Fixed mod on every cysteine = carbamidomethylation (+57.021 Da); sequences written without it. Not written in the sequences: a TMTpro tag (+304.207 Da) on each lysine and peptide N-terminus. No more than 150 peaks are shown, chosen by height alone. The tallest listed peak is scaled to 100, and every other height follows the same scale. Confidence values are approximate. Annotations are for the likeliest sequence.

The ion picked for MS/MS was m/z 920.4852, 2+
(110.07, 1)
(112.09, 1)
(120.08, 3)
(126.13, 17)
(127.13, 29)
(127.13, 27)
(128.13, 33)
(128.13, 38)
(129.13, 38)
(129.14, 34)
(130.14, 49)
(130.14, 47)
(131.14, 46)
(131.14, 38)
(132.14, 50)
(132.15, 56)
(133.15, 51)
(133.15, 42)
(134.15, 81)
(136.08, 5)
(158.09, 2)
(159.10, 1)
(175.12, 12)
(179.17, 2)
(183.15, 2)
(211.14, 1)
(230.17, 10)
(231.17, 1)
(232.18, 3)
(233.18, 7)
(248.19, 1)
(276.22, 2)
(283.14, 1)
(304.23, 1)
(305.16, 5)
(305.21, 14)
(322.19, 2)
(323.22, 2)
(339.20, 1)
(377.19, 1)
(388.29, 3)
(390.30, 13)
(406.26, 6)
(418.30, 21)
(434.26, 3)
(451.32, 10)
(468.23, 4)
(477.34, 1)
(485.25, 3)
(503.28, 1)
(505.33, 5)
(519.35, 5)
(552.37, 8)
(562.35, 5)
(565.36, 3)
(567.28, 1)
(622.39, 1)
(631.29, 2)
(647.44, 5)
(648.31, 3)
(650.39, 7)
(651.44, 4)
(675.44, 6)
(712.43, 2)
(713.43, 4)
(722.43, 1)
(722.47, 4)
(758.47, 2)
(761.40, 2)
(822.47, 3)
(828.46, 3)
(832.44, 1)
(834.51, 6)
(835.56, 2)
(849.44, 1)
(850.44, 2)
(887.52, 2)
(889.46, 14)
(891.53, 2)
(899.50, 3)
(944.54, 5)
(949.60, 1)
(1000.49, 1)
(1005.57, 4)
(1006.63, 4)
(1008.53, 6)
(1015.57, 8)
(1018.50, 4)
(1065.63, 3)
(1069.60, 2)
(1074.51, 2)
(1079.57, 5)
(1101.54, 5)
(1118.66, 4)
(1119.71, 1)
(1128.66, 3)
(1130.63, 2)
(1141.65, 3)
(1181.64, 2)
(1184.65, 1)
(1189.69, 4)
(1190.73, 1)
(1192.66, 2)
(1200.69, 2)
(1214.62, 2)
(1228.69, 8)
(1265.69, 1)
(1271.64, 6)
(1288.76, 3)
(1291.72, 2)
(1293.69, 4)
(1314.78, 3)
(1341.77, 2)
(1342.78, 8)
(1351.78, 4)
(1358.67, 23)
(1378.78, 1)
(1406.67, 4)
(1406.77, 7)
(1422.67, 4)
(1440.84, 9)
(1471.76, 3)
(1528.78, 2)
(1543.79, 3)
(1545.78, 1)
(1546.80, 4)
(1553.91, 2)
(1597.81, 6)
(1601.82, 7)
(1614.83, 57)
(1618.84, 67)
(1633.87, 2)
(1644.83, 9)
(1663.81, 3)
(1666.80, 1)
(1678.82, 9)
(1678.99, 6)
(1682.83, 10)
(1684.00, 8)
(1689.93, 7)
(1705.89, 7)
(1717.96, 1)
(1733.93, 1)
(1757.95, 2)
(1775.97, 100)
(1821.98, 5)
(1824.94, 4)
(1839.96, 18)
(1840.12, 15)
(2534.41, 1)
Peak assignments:
imm(R-NH3) 112.09
imm(F) 120.08
reporter ion 126.13
reporter ion 127.13
reporter ion 127.13
reporter ion 128.13
reporter ion 128.13
reporter ion 129.13
reporter ion 129.14
reporter ion 130.14
reporter ion 130.14
reporter ion 131.14
reporter ion 131.14
reporter ion 132.14
reporter ion 132.15
reporter ion 133.15
reporter ion 133.15
reporter ion 134.15
imm(Y) 136.08
y1-NH3 158.09
y1 175.12
y2-NH3 305.16
intact tag 305.21
y2 322.19
a1 390.30
b1 418.30
y3-NH3 468.23
a2 477.34
y3 485.25
b2 505.33
b3 562.35
y4-NH3 631.29
a4 647.44
y4 648.31
b4 675.44
b5-CH4SO 758.47
y5 761.40
b5 822.47
y6 832.44
b6-CH4SO 887.52
y7 889.46
b7-CH4SO 944.54
y8-H2O 1000.49
b7 1008.53
b8-CH4SO 1015.57
y8 1018.50
b8 1079.57
y9-CH4SO 1101.54
b9-CH4SO 1128.66
b9 1192.66
y10-CH4SO 1214.62
y11-CH4SO 1271.64
b10-CH4SO 1291.72
y12-CH4SO 1358.67
y12 1422.67
p 1839.96
Best hit: ISGLM[+15.9949]EGALYYFR
Estimated probability: 99%
Competing matches: nothing close
Molecular formula: C79[13C]7H131N17[15N]2O23S
Theoretical neutral mass: 1838.9561 Da
Precursor error: -0.2 ppm
Share of listed intensity explained: 62%
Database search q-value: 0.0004
Residues the ladder does not order: none

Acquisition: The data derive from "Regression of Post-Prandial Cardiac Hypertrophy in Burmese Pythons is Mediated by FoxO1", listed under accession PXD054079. Sample origin: Python bivittatus. The protein sample was treated with trypsin for digestion. Measured on Q Exactive HF-X. Charge deconvolution was applied to those fragments whose charge was readable.